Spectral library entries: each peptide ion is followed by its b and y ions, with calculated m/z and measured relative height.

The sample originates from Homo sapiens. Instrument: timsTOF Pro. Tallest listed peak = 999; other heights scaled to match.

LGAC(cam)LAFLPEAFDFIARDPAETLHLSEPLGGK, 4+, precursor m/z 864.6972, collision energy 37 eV
<peaks>
x 261.156 intensity 477 id y3
x 402.181 intensity 588 id b4
x 469.259 intensity 999 id y9 2+
x 471.293 intensity 255 id y5
x 515.265 intensity 244 id b5
x 525.801 intensity 377 id y10 2+
x 576.325 intensity 455 id y11 2+
x 586.302 intensity 311 id b6
x 640.846 intensity 400 id y12 2+
x 687.367 intensity 522 id y7
x 724.891 intensity 599 id y14 2+
x 733.370 intensity 322 id b7
x 800.451 intensity 544 id y8
x 846.454 intensity 233 id b8
x 895.973 intensity 544 id y17 2+
x 937.510 intensity 289 id y9
x 952.515 intensity 544 id y18 2+
x 1026.050 intensity 355 id y19 2+
x 1072.550 intensity 655 id b10
x 1083.563 intensity 555 id y20 2+
x 1157.097 intensity 655 id y21 2+
x 1203.594 intensity 566 id b22 2+
x 1280.684 intensity 511 id y12
x 1305.664 intensity 766 id y24 2+
x 1351.722 intensity 233 id y13
x 1362.206 intensity 400 id y25 2+
x 1435.740 intensity 411 id y26 2+
x 1471.258 intensity 555 id y27 2+
x 1671.845 intensity 366 id y31 2+
</peaks>

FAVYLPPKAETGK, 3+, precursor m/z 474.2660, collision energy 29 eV
<peaks>
x 219.113 intensity 830 id b2
x 305.182 intensity 323 id y3
x 365.708 intensity 999 id y7 2+
x 414.235 intensity 983 id y8 2+
x 434.225 intensity 845 id y4
x 505.262 intensity 338 id y5
x 601.843 intensity 645 id y11 2+
x 633.357 intensity 446 id y6
x 730.409 intensity 815 id y7
x 827.462 intensity 722 id y8
</peaks>

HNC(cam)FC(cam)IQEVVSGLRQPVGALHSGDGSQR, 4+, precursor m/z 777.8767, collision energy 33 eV
<peaks>
x 252.109 intensity 687 id b2
x 422.189 intensity 999 id y8 2+
x 447.231 intensity 649 id y4
x 542.760 intensity 774 id y11 2+
x 545.216 intensity 275 id b8 2+
x 619.279 intensity 325 id y6
x 706.311 intensity 575 id y7
x 719.239 intensity 350 id b5
x 832.323 intensity 325 id b6
x 843.370 intensity 475 id y8
x 850.903 intensity 575 id b14 2+
x 911.469 intensity 737 id y18 2+
x 956.454 intensity 125 id y9
x 960.381 intensity 362 id b7
x 961.004 intensity 237 id y19 2+
x 1010.538 intensity 237 id y20 2+
x 1012.993 intensity 300 id b17 2+
x 1027.492 intensity 237 id y10
x 1077.023 intensity 662 id b19 2+
x 1089.424 intensity 575 id b8
x 1133.565 intensity 662 id b20 2+
x 1195.630 intensity 500 id y23 2+
</peaks>

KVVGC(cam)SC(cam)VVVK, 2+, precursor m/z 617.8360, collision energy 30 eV
<peaks>
x 246.181 intensity 144 id y2
x 327.239 intensity 416 id b3
x 345.250 intensity 202 id y3
x 384.261 intensity 115 id b4
x 444.318 intensity 107 id y4
x 544.291 intensity 193 id b5
x 604.349 intensity 217 id y5
x 631.323 intensity 144 id b6
x 691.381 intensity 202 id y6
x 791.354 intensity 254 id b7
x 851.411 intensity 141 id y7
x 890.422 intensity 399 id b8
x 908.433 intensity 659 id y8
x 989.491 intensity 430 id b9
x 1007.501 intensity 999 id y9
x 1088.559 intensity 341 id b10
x 1106.570 intensity 326 id y10
</peaks>